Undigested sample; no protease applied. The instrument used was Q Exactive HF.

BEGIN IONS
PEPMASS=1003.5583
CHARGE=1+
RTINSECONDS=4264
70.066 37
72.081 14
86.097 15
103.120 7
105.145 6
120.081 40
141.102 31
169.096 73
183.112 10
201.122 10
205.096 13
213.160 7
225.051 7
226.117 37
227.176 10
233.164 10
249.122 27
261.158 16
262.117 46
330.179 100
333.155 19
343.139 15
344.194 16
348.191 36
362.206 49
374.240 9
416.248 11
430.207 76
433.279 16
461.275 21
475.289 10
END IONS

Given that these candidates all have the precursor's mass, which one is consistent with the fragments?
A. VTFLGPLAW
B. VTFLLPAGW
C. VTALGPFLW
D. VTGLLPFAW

Answer: B, VTFLLPAGW. Tally of matched b and y ions: 4 for A, 7 for B, 2 for C and 2 for D.

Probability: 99%
Peak annotations: y4+ 430.207, PA internal 169.096, TFL internal 362.206, y2+ 262.117, Imm-F 120.081, Imm-P 70.066, PAG internal 226.117, b3+ 348.191, PA-CO internal 141.102, TF internal 249.122, b4+ 461.275, y3+ 333.155, TFL-H2O internal 344.194, a4+ 433.279, FL internal 261.158, Imm-L/I 86.097, Imm-V 72.081, y1+ 205.096, LL internal 227.176, FL-CO internal 233.164, TFLL internal 475.289, b2+ 201.122, FLL internal 374.240